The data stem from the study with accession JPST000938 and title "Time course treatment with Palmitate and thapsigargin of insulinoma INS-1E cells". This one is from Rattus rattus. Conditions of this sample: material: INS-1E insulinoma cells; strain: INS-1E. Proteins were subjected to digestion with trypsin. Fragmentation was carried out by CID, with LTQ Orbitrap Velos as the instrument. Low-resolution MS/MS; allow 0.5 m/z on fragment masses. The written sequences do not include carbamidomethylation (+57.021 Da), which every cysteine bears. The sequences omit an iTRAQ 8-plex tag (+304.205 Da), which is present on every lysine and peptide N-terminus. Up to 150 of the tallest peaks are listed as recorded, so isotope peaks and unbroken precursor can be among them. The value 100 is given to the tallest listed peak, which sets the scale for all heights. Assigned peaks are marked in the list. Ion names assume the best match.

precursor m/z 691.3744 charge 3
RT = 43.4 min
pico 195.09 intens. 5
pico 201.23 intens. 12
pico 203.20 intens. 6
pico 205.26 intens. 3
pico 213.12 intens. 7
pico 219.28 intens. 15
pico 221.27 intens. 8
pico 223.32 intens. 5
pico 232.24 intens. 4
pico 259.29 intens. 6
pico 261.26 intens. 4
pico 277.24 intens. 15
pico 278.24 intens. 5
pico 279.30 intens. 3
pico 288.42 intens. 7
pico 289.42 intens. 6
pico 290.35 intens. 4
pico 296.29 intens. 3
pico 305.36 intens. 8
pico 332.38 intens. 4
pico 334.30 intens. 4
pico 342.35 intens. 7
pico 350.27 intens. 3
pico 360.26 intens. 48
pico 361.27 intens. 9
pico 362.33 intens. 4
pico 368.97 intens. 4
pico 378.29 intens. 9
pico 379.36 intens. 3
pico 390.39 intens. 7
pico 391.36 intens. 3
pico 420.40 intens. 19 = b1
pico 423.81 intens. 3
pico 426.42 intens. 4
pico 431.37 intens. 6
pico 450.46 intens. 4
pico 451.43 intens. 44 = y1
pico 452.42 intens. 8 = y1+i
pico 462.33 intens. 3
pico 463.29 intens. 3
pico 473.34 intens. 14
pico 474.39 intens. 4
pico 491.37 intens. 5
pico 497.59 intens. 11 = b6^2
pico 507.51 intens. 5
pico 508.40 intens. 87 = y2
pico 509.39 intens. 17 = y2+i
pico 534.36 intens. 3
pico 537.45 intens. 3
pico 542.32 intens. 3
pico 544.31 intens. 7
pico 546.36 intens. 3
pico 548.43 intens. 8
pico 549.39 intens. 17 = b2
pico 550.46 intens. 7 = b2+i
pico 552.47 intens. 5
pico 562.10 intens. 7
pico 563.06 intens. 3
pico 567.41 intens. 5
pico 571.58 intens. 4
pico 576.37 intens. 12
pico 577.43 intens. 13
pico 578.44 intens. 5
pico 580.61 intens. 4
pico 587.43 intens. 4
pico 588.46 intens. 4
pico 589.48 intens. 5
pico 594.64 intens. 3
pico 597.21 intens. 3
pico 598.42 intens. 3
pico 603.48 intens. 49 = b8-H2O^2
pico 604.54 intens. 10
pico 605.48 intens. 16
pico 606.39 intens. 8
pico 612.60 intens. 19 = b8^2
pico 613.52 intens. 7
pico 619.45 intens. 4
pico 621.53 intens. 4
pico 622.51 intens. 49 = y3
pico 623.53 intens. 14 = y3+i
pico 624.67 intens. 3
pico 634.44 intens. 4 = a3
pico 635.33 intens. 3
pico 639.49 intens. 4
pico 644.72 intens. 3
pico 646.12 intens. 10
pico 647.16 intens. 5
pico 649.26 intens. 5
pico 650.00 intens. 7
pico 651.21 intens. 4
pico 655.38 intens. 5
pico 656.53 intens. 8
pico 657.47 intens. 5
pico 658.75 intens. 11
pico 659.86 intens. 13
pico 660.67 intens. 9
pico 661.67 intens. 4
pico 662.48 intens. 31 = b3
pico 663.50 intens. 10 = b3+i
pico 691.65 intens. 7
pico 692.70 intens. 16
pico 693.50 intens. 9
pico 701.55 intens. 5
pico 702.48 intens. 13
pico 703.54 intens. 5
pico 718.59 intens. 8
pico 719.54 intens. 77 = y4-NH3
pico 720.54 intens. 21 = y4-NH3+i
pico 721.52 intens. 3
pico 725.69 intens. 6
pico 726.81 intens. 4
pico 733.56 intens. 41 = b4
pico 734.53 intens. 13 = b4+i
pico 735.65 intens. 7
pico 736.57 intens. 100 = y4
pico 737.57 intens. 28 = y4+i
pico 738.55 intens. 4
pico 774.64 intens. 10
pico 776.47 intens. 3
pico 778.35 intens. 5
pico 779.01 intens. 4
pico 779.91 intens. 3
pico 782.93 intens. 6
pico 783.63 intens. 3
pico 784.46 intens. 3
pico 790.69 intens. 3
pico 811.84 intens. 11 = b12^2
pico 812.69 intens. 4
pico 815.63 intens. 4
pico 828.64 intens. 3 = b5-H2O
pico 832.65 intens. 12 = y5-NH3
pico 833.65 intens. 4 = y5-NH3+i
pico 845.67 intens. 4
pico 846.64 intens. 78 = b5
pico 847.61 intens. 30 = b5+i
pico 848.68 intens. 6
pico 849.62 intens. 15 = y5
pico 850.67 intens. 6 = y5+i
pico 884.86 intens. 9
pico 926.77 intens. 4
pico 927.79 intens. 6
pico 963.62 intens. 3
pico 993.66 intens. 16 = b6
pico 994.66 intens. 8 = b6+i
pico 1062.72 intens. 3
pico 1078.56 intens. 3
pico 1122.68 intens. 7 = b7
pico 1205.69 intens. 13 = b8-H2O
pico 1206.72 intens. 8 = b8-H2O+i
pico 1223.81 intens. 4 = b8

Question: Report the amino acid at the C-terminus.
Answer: That is lysine (K).

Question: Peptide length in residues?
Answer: 13 residues long.

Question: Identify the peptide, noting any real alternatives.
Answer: DEIAIM[+15.9949]ETINNGK (confidence 99%)

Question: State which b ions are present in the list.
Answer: b1, b2, b3, b4, b5, b6, b7, b8 and b12.